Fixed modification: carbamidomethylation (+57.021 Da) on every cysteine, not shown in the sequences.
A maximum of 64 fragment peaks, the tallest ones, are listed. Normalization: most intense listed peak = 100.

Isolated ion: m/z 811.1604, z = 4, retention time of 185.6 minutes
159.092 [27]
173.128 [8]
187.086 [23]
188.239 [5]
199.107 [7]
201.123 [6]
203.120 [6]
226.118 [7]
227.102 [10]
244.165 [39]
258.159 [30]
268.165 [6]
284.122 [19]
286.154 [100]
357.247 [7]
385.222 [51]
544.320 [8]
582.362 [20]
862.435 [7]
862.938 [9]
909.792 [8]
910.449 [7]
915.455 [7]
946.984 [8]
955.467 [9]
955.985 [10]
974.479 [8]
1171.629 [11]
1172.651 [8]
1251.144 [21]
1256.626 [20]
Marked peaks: 244.165 is y2 +PK, 357.247 is y3 +L, 582.362 is y5 +PQ, 1171.629 is y10, 862.435 is y15^2, 955.467 is y16^2 +W, 286.154 is b2 +VW, 385.222 is b3 +V, 258.159 is a2, 173.128 is int. SL-28, 199.107 is int. PE-28, 201.123 is int. SL, 226.118 is int. QP, 227.102 is int. PE, 284.122 is int. PEG, 159.092 is W immonium, 862.938 is y15^2+i
Candidate: VWVMPEGYGSLLWTEANHGKEFQPQLPK
Posterior probability: 0.90
Modified residues: none; Molecular formula: C151H221N37O41S; Calculated monoisotopic mass: 3240.6066 Da; Error: +1.8 ppm; Explained intensity: 71%; Cleavages seen: 8 of 27; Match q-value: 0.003; Neutral mass: 3240.612 Da

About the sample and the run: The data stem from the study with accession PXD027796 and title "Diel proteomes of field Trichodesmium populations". Sample details: organism: Trichodesmium; material: colonies of mixed morphology; setting: open ocean surface, subtropical Atlantic; extract: SDS protein extract, tryptic digest. The peptides result from digestion with trypsin. MS/MS acquired on Q Exactive HF.